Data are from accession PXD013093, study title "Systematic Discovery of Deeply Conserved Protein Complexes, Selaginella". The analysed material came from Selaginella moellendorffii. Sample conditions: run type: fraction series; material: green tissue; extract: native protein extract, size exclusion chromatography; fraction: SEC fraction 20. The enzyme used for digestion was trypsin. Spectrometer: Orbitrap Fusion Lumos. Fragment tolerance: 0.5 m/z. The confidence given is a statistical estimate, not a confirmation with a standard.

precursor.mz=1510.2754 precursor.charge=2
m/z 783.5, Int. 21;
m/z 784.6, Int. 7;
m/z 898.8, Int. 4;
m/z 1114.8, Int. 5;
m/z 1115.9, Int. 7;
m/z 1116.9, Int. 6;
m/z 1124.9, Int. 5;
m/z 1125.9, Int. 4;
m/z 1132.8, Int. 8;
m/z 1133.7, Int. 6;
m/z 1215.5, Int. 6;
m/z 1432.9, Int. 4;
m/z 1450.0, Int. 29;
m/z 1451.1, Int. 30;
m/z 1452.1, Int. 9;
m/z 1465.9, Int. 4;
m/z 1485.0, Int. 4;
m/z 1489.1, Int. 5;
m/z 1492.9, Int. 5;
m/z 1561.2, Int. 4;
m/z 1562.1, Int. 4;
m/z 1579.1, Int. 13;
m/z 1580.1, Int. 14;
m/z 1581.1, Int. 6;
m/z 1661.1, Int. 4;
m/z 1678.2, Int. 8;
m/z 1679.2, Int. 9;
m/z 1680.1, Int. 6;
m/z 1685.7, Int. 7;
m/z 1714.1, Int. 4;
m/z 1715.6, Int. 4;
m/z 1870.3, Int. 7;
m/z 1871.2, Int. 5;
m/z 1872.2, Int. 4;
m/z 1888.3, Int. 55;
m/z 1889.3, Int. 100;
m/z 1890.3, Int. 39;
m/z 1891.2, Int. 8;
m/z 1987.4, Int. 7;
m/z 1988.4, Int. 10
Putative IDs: {"YAAISQDNGLVPIVEPEVLLDGEHGIDR": 0.90}
PTMs: none | Chemical formula: C133H211N35O45 | Matched intensity: 56% | Bonds covered: 8 of 27 | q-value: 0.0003 | Taxon: Selaginella moellendorffii | Stretches of unproven order: Y1-L10, P12-I13, P16-V18, G22-R28
Interpreted peaks:
783.5: y(7)
898.8: y(8)
1124.9: y(10)
1450.0: y(13)
1579.1: y(14)
1678.2: y(15)
1888.3: y(17)
1987.4: y(18)
1132.8: b(11)
1432.9: y(13)-NH3
1561.2: y(14)-H2O
1562.1: y(14)-NH3
1661.1: y(15)-NH3
1870.3: y(17)-H2O
1114.8: b(11)-H2O
1115.9: b(11)-NH3
784.6: y(7) 13C
1116.9: b(11)-NH3 13C
1125.9: y(10) 13C
1133.7: b(11) 13C
1451.1: y(13) 13C
1580.1: y(14) 13C
1679.2: y(15) 13C
1988.4: y(18) 13C